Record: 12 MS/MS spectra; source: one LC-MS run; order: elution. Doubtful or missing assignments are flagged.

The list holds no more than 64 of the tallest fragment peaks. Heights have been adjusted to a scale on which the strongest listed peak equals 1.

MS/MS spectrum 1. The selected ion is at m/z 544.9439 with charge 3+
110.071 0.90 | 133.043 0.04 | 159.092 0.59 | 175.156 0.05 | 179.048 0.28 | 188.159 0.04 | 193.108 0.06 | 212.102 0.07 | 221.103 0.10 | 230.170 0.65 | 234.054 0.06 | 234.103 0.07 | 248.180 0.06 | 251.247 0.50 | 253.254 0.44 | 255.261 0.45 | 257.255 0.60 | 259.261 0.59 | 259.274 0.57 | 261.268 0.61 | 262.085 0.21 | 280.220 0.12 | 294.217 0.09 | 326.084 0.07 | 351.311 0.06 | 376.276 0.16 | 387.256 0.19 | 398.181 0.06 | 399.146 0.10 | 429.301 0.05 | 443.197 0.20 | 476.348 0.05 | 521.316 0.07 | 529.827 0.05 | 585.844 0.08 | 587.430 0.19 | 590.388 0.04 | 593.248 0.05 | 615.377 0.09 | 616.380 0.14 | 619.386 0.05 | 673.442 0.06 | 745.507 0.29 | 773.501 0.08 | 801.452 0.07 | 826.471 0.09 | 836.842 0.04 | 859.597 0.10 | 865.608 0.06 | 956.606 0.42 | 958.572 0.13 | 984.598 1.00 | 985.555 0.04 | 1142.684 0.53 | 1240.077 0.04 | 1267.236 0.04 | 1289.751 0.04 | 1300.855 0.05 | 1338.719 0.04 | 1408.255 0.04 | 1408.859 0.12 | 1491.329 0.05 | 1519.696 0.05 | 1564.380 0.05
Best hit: [+229.1629]-K[+229.1629]WPNWHM[+15.9949]C[+57.0215], probability 98%
Modifications: a TMT 6/10/11-plex tag on the N-terminus, a TMT 6/10/11-plex tag on K1, oxidation on M7 and carbamidomethylation on C8
Calculated mass: 1631.8107 Da
Protein: Uncharacterized protein (MGAL_10B015329, A0A8B6FEK6)
Labelled peaks: {"imm. H": 110.071, "imm. C(cam)": 133.043, "imm. W": 159.092, "y1+": 179.048, "tag ion": 230.170, "y2-CH4SO+": 262.085, "b1++": 294.217, "y2+": 326.084, "b2++": 387.256, "internal WPN": 398.181, "y3-CH4SO+": 399.146, "b5++": 585.844, "b1+": 587.430, "a2+": 745.507, "b2+": 773.501, "a4+": 956.606, "b4+": 984.598}

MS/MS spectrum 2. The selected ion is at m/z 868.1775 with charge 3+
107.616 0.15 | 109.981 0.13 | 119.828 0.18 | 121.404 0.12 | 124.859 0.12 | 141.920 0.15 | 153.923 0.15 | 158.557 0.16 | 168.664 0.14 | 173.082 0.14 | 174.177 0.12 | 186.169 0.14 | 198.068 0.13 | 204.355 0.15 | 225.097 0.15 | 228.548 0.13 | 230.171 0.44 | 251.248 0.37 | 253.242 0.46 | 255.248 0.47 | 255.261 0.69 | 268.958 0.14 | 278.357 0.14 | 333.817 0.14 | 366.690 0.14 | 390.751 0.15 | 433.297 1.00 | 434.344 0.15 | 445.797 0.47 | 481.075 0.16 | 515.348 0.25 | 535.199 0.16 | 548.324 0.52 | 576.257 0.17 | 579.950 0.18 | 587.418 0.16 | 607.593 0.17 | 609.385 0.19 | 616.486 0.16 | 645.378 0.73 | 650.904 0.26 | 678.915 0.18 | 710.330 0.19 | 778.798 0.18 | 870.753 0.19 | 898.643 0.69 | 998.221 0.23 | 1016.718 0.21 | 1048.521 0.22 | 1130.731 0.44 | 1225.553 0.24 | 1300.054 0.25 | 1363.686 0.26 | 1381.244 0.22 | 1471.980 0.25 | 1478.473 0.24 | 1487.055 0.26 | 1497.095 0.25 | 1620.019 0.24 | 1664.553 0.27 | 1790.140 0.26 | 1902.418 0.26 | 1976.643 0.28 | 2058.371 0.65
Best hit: unknown

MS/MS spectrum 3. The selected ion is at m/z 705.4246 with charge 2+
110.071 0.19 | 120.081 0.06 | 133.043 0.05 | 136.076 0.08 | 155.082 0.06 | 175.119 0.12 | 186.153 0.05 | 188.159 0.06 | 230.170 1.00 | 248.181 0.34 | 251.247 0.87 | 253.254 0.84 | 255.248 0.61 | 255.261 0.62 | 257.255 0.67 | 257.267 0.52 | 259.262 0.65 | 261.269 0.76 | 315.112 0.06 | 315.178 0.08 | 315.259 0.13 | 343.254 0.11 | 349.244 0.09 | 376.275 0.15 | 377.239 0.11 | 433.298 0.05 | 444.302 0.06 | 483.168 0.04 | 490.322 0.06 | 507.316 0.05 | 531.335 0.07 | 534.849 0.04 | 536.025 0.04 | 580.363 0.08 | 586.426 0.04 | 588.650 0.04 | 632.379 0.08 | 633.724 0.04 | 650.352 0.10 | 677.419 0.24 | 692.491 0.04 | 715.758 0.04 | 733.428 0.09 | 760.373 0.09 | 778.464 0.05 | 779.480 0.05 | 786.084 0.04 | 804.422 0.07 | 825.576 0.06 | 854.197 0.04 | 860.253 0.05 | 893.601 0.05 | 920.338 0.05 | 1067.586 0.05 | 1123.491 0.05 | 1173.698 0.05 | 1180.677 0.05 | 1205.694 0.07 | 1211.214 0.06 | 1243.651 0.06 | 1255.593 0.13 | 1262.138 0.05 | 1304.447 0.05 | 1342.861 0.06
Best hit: [+229.1629]-LTSTTPFGK[+229.1629], probability 90%
Modifications: a TMT 6/10/11-plex tag on the N-terminus and a TMT 6/10/11-plex tag on K9
Calculated mass: 1408.8332 Da
Labelled peaks: {"imm. F": 120.081, "tag ion": 230.170, "a1+": 315.259, "b1+": 343.254, "y1+": 376.275, "y2+": 433.298, "b2+": 444.302, "b3+": 531.335, "y3+": 580.363, "b4+": 632.379, "y4+": 677.419, "b5+": 733.428, "y5+": 778.464, "y8+": 1067.586}

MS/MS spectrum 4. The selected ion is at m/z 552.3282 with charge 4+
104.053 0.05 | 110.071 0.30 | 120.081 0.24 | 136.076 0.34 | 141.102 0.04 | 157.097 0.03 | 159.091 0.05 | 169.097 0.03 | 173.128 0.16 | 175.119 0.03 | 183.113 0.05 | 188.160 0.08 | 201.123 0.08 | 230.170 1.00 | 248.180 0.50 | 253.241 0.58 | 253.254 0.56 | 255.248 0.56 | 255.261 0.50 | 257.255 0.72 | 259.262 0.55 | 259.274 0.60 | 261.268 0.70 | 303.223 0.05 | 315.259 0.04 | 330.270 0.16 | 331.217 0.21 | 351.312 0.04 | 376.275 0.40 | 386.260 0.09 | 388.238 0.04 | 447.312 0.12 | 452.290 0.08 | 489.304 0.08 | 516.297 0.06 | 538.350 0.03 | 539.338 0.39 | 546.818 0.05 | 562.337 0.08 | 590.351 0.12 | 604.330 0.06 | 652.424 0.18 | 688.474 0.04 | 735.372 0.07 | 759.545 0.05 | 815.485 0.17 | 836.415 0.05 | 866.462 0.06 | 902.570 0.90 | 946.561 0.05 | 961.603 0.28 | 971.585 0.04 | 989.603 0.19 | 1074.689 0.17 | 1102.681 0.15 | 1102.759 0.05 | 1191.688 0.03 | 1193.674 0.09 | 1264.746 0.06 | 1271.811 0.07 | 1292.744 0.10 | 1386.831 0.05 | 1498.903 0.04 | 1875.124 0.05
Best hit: VTMK[+229.1629]MDK[+229.1629]VYLYK[+229.1629], probability 98%
Modifications: a TMT 6/10/11-plex tag on K4, a TMT 6/10/11-plex tag on K7 and a TMT 6/10/11-plex tag on K12
Calculated mass: 2205.2874 Da
Protein: Vitellogenin (MGAL_10B083961, A0A8B6F3S5)
Labelled peaks: {"imm. M": 104.053, "imm. Y": 136.076, "a2+": 173.128, "b2-H2O+": 183.113, "b2+": 201.123, "tag ion": 230.170, "y1+": 376.275, "y2+": 539.338, "y3+": 652.424, "y4+": 815.485, "a7+": 1264.746, "y6+": 1271.811, "b7+": 1292.744, "y7+": 1386.831, "y9+": 1875.124}

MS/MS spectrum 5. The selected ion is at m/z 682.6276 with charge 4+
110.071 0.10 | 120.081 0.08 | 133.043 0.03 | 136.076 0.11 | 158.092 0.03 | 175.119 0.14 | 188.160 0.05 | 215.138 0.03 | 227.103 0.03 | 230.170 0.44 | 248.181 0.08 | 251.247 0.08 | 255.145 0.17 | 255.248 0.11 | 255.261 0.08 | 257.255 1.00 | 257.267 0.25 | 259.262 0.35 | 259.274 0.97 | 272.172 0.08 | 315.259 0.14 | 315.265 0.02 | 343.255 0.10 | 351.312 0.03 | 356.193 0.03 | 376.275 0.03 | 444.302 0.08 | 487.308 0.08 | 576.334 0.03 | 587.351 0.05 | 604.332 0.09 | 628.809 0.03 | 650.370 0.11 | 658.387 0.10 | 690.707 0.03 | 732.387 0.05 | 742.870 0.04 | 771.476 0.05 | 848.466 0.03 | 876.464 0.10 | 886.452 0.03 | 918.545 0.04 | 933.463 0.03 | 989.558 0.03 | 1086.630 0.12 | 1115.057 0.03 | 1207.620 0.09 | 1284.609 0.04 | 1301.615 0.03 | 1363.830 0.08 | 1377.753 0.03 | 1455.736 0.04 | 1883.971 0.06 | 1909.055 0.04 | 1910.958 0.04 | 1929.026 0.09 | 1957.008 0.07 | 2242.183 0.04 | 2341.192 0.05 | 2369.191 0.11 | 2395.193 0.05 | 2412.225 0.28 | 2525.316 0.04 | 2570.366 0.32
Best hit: [+229.1629]-ITC[+57.0215]QSGGISEK[+229.1629]PAFLATLTPR, carrying a sodium ion in place of a proton (+21.982 Da) at an undetermined site, probability 90%
Labelled peaks: {"imm. F": 120.081, "imm. C(cam)": 133.043, "y1-NH3+": 158.092, "y1+": 175.119, "tag ion": 230.170, "y2-NH3+": 255.145, "y2+": 272.172, "a1+": 315.259, "b1+": 343.255, "y3-NH3+": 356.193, "b2+": 444.302, "a3+": 576.334, "y5+": 587.351, "b3+": 604.332, "y6+": 658.387, "b4+": 732.387, "y7+": 771.476, "y8+": 918.545, "b7+": 933.463, "y10+": 1086.630, "b10+": 1284.609, "y16+": 1909.055, "a14+": 1929.026, "b14+": 1957.008, "b17+": 2242.183}

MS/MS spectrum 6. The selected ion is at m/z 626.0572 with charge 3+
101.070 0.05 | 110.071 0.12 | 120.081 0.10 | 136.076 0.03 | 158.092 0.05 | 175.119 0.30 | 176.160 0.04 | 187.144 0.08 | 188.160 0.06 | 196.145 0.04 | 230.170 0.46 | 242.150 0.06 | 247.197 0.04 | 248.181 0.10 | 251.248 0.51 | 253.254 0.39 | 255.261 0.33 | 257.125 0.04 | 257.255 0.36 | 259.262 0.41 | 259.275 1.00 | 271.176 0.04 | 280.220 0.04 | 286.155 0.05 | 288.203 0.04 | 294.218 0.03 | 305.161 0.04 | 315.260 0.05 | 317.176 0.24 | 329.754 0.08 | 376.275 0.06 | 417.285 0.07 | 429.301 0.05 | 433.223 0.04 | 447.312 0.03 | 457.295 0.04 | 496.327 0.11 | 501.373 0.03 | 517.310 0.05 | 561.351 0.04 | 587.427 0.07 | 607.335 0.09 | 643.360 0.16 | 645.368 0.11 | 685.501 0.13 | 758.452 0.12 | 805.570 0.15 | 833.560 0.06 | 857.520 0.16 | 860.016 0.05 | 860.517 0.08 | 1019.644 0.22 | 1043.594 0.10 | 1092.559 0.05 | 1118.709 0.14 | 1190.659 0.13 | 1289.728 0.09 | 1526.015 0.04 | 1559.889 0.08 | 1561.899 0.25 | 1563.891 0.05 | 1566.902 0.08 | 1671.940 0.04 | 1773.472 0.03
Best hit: [+229.1629]-K[+229.1629]VFWVLQQTLR, probability 99%
Modifications: a TMT 6/10/11-plex tag on the N-terminus and a TMT 6/10/11-plex tag on K1
Calculated mass: 1875.1500 Da
Labelled peaks: {"imm. Q": 101.070, "imm. F": 120.081, "y1-NH3+": 158.092, "y1+": 175.119, "tag ion": 230.170, "y2-NH3+": 271.176, "y2+": 288.203, "b1++": 294.218, "b3++": 417.285, "internal VFW": 433.223, "y4+": 517.310, "b1+": 587.427, "y5+": 645.368, "y6+": 758.452, "a3+": 805.570, "b3+": 833.560, "y7+": 857.520, "b4+": 1019.644, "y8+": 1043.594, "b5+": 1118.709, "y9+": 1190.659, "y10+": 1289.728}

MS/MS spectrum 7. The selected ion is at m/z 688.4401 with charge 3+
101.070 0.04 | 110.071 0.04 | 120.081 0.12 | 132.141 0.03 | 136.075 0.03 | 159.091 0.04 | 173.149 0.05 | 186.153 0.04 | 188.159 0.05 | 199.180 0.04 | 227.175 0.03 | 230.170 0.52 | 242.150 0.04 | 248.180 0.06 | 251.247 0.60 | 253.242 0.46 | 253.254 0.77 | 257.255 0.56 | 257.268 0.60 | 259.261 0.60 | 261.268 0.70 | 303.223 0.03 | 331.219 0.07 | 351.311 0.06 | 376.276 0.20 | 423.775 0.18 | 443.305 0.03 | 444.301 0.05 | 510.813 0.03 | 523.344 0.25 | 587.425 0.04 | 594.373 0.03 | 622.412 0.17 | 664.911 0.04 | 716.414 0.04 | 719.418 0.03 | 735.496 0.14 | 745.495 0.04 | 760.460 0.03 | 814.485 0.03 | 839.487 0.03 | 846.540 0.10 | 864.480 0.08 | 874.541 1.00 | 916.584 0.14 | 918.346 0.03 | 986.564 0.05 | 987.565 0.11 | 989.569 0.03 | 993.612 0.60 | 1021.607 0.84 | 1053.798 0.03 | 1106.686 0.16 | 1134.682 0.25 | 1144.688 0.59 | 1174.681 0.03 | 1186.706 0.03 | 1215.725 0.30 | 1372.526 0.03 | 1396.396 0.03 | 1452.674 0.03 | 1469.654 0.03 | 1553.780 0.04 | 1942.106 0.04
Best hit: [+229.1629]-TIK[+229.1629]DIDAILVFK[+229.1629], probability 99%
Modifications: a TMT 6/10/11-plex tag on the N-terminus, a TMT 6/10/11-plex tag on K3 and a TMT 6/10/11-plex tag on K12
Calculated mass: 2062.3010 Da
Labelled peaks: {"imm. F": 120.081, "tag ion": 230.170, "a1+": 303.223, "b1+": 331.219, "y1+": 376.276, "b2+": 444.301, "y2+": 523.344, "y3+": 622.412, "b8++": 664.911, "y4+": 735.496, "b4+": 916.584, "b6+": 1144.688, "b7+": 1215.725}

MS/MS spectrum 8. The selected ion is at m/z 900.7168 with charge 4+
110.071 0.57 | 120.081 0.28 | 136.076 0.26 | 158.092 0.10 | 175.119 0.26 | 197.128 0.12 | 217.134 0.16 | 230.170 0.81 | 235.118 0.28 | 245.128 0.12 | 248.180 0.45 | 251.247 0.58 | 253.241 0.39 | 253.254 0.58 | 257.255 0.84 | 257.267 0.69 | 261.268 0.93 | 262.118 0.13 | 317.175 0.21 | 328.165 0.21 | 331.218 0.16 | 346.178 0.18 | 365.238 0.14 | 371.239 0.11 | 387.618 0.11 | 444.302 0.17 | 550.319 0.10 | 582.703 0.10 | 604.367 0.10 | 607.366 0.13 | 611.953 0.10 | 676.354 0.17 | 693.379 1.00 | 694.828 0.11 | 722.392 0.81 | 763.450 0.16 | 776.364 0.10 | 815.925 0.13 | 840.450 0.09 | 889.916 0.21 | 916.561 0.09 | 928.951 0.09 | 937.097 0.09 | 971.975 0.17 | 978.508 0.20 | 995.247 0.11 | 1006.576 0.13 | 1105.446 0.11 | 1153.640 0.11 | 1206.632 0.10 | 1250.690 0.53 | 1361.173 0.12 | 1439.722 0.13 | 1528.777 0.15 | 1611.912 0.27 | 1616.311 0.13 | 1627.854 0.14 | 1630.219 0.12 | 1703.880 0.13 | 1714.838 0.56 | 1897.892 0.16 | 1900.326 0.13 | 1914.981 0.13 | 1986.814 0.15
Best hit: [+229.1629]-FTM[+15.9949]YRPESMYLNVELQTPFTVIPHLNGR via the M+1 peak, probability 50%; or [+229.1629]-FTMYRPESM[+15.9949]YLNVELQTPFTVIPHLNGR via the M+1 peak, probability 40%
Localization is not certain.
Protein: VWFD domain-containing protein (MGAL_10B092382A, A0A8B6HNF8)
Labelled peaks under the best match: {"imm. H": 110.071, "imm. F": 120.081, "imm. Y": 136.076, "y1-NH3+": 158.092, "y1+": 175.119, "tag ion": 230.170, "y3+": 346.178, "y6-NH3+": 676.354, "y6+": 693.379, "b9++": 694.828, "b10++": 776.364, "b12++": 889.916, "y9+": 1006.576, "y10+": 1153.640, "y21-NH3++": 1206.632, "y11+": 1250.690, "b27-H2O++": 1703.880, "b12-CH4SO+": 1714.838}

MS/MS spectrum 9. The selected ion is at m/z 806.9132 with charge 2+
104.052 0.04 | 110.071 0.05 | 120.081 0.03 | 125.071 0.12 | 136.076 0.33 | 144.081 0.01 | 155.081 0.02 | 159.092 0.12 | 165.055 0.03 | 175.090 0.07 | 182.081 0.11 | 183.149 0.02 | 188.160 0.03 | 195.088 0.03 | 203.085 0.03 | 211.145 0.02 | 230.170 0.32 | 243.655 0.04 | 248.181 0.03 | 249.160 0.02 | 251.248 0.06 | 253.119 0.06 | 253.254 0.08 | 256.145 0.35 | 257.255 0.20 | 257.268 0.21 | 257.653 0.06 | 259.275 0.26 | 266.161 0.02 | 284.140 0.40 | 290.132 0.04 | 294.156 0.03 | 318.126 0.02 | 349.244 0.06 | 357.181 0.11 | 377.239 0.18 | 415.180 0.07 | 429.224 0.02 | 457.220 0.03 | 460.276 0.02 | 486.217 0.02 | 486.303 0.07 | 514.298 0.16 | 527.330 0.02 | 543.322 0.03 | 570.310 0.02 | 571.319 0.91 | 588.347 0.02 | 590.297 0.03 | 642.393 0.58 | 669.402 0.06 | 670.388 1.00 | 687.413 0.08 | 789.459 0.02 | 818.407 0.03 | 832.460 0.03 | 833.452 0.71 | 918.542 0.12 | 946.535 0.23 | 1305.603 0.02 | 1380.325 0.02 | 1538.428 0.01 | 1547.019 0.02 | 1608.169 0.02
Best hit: [+229.1629]-FHGVYLPWMAY, probability 99%
Modifications: a TMT 6/10/11-plex tag on the N-terminus
Calculated mass: 1611.8111 Da
Protein: Vitellogenin (MGAL_10B083961, A0A8B6F3S5)
Labelled peaks: {"imm. M": 104.052, "imm. H": 110.071, "imm. F": 120.081, "imm. Y": 136.076, "imm. W": 159.092, "internal MA-CO": 175.090, "y1+": 182.081, "internal LP-CO": 183.149, "internal HG": 195.088, "internal MA": 203.085, "internal LP": 211.145, "tag ion": 230.170, "y2+": 253.119, "internal PW-CO": 256.145, "internal PW": 284.140, "internal WM-CO": 290.132, "internal HGV": 294.156, "internal WM": 318.126, "a1+": 349.244, "b1+": 377.239, "internal PWM": 415.180, "internal HGVY": 457.220, "internal PWMA": 486.217, "a2+": 486.303, "b2+": 514.298, "a3+": 543.322, "b3+": 571.319, "a4+": 642.393, "b4+": 670.388, "b5+": 833.452, "a6+": 918.542, "b6+": 946.535}

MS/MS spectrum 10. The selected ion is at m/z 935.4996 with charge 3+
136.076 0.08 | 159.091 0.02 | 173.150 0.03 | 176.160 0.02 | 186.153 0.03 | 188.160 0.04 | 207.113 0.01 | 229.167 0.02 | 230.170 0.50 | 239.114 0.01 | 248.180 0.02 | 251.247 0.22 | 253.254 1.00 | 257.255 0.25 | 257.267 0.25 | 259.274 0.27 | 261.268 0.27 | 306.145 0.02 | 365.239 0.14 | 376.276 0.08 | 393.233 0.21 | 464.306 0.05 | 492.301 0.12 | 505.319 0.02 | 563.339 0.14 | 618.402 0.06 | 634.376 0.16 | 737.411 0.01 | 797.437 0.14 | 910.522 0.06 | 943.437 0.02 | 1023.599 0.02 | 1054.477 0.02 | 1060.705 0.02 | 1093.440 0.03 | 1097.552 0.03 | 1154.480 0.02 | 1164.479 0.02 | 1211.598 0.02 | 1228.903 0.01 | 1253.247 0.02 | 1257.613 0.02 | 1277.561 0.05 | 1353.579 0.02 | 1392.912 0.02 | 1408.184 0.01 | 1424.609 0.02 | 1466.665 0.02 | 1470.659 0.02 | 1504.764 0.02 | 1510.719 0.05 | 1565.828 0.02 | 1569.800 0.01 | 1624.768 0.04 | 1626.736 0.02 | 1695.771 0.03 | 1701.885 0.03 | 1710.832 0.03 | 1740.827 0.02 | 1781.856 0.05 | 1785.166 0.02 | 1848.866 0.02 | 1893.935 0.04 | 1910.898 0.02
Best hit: [+229.1629]-YVAAYLLASLGGNANPSASDLEK[+229.1629] with a sodium ion in place of a proton (+21.982 Da); the site is not settled, probability 90%
Labelled peaks: {"imm. Y": 136.076, "tag ion": 230.170, "internal AAY": 306.145, "a1+": 365.239, "y1+": 376.276, "b1+": 393.233, "a2+": 464.306, "b2+": 492.301, "y2+": 505.319, "b3+": 563.339, "y3+": 618.402, "b4+": 634.376, "b5+": 797.437, "b6+": 910.522, "b7+": 1023.599, "y8+": 1097.552, "y9+": 1211.598, "y13+": 1510.719, "y15+": 1710.832}

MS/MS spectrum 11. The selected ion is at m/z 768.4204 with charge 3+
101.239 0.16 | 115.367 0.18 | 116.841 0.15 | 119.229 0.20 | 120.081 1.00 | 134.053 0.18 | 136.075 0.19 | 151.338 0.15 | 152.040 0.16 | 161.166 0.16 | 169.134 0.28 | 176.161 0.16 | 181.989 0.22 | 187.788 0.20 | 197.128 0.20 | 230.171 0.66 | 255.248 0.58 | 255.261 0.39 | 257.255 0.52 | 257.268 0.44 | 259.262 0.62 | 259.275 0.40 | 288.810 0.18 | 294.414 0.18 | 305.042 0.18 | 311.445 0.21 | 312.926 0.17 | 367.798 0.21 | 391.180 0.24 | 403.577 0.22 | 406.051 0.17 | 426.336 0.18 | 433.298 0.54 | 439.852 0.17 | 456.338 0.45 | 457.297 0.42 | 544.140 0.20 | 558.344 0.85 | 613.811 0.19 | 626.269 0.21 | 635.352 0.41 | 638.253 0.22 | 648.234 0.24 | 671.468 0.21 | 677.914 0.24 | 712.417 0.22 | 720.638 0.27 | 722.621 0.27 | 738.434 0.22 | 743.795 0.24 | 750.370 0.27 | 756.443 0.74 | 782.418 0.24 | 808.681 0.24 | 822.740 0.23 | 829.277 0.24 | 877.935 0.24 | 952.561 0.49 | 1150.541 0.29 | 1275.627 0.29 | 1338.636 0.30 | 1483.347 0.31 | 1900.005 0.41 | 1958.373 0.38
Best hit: [+229.1629]-NLTPTPVFQFFFSN[+0.9840]GK[+229.1629], probability 40%
Labelled peaks: {"imm. F": 120.081, "tag ion": 230.171, "y2+": 433.298, "b2+": 457.297, "b3+": 558.344, "y4+": 635.352, "b5-H2O+": 738.434, "b5+": 756.443, "y5+": 782.418, "b7+": 952.561}

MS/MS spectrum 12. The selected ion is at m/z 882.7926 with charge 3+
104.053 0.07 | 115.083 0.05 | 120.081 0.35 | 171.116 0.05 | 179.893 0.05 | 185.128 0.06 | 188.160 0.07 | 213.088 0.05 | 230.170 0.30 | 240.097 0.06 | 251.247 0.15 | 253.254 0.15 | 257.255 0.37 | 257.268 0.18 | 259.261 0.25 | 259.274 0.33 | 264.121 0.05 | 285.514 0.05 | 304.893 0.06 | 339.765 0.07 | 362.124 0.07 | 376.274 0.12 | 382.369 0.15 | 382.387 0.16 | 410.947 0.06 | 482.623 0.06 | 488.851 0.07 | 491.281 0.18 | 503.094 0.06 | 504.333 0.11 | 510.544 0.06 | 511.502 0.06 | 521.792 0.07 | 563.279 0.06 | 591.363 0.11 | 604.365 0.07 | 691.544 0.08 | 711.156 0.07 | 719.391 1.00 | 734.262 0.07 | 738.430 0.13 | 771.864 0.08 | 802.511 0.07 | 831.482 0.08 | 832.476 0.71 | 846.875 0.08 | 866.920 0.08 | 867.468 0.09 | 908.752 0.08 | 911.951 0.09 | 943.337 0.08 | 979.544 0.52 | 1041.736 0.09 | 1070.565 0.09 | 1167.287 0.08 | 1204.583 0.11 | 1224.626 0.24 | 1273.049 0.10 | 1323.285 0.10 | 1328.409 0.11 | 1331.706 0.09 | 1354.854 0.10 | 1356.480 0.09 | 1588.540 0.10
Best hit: [+229.1629]-NFLDLFMNLANEQEFSQK[+229.1629], probability 99%
Modifications: a TMT 6/10/11-plex tag on the N-terminus and a TMT 6/10/11-plex tag on K18
Calculated mass: 2645.3565 Da
Protein: Vitellogenin domain-containing protein (MGAL_10B068583, A0A8B6DJL7)
Labelled peaks: {"imm. M": 104.053, "imm. F": 120.081, "internal LA": 185.128, "tag ion": 230.170, "y1+": 376.274, "b2+": 491.281, "y2+": 504.333, "y3+": 591.363, "b3+": 604.365, "b4+": 719.391, "y4+": 738.430, "b5+": 832.476, "y5+": 867.468, "b6+": 979.544, "b8+": 1224.626}

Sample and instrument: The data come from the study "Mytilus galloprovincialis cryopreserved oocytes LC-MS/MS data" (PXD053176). The sample derives from Mytilus galloprovincialis. Sample details: material: oocytes; multiplexed conditions: seawater control, DMSO 1.5 M, ethylene glycol 1.5 M, each cryoprotectant with flash freezing or monitored slow freezing; fraction: 8. Enzyme used for proteolysis: trypsin. For these measurements the instrument was LTQ Orbitrap Elite.